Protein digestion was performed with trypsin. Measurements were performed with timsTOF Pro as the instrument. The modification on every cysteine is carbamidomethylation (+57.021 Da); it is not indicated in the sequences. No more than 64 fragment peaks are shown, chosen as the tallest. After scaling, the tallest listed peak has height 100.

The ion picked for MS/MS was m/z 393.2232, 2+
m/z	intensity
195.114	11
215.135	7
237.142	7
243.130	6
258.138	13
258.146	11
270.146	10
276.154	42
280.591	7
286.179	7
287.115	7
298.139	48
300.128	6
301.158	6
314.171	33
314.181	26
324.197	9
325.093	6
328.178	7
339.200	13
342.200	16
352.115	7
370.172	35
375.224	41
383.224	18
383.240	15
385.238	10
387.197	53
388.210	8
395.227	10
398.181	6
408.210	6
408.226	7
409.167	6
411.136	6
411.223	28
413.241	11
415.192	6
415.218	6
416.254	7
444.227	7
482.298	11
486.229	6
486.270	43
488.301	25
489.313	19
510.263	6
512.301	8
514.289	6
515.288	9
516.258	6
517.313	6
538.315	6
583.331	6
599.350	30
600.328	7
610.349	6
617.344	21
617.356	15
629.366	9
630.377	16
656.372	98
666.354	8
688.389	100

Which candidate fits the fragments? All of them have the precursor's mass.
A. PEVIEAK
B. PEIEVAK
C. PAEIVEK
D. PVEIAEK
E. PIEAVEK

Selected: C, PAEIVEK. Ion matches (b and y): 1 for A, 1 for B, 7 for C, 2 for D and 4 for E.

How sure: 98%
Fragment matches: 258.15 -> y2-H2O, 270.15 -> a3, 276.15 -> y2, 298.14 -> b3, 314.17 -> int. AEI, 342.20 -> int. EIV, 375.22 -> y3, 411.22 -> b4, 413.24 -> int. AEIV, 488.30 -> y4, 600.33 -> y5-NH3, 617.36 -> y5, 688.39 -> y6